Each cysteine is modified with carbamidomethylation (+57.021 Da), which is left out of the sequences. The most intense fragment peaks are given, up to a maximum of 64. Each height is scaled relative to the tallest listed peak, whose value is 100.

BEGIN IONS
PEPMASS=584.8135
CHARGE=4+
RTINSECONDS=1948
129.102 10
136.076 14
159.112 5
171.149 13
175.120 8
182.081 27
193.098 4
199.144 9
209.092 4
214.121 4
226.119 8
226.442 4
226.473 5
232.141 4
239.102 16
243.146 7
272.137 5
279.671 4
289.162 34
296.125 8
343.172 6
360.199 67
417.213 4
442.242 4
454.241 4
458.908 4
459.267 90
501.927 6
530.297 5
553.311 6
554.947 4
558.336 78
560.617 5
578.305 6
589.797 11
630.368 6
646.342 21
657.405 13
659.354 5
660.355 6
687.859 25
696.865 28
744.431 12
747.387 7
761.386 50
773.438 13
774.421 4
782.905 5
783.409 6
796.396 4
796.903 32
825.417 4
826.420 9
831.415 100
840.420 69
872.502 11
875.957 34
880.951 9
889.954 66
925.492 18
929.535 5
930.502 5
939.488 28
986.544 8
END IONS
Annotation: 171.15 [int(VV-CO)], 175.12 [y1], 199.14 [int(VV)], 232.14 [y2], 272.14 [y3-NH3], 279.67 [y6^2], 289.16 [y3], 343.17 [y4-NH3], 360.20 [y4], 442.24 [y5-NH3], 454.24 [b4], 459.27 [y5], 553.31 [b5], 558.34 [y6], 560.62 [b16^3], 589.80 [b11^2], 646.34 [b12^2], 657.41 [y7], 687.86 [b13-H2O^2], 696.87 [b13^2], 744.43 [y8], 761.39 [b14^2], 796.40 [b8], 796.90 [b15^2], 831.42 [b16-H2O^2], 840.42 [b16^2], 880.95 [b17-H2O^2], 889.95 [b17^2], 939.49 [b18^2]
Leading candidate: REPAVAGDRPELTEASVVVAGGR
Assignment confidence: 0.99
Formula: C98H166N32O34
Mass error: +0.2 ppm
Share of listed intensity explained: 73%
Backbone bonds with an ion: 15 of 22

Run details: Experimental condition: organism: Mycobacterium smegmatis; material: cell lysate immunoprecipitate; treatment: anti-FLAG pull-down; time: 12 h growth. Enzymatic digestion was performed using trypsin. The fragmentation method was HCD, and the measurements were made on orbitrap.